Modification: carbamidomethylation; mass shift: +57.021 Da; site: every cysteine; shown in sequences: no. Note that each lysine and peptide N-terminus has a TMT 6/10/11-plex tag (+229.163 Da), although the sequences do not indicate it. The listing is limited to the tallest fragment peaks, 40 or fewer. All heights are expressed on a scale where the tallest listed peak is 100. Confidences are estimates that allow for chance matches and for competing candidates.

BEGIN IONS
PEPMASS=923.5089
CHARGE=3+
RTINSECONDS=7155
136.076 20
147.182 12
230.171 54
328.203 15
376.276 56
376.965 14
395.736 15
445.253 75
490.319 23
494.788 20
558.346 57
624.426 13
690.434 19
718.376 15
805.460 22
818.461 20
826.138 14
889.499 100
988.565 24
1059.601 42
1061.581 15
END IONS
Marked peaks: [(889.499, "b6"), (558.346, "b3"), (376.276, "y1"), (230.171, "intact tag"), (1059.601, "b8"), (988.565, "b7"), (490.319, "y2"), (805.460, "y5"), (136.076, "imm Y"), (818.461, "b5"), (690.434, "y4"), (1061.581, "y8")]
Assignment: LTNPYAVALTSYALANADSLNK
Estimated probability: 90%
Mods: only the fixed ones
Calculated monoisotopic mass: 2767.5162 Da
Error: -4.1 ppm
Intensity explained: 70%
Backbone bonds with an ion: 10 of 21
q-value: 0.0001
Protein match: Complement C3a, tandem duplicate 3 (c3a.3, F1QX13)
Taxon: Danio rerio
Precursor neutral mass: 2767.505 Da

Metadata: This sample is of Danio rerio origin. Sample conditions: material: liver; time: 21 days exposure. The protease here was trypsin. The mass spectrometer used for acquisition was Q Exactive.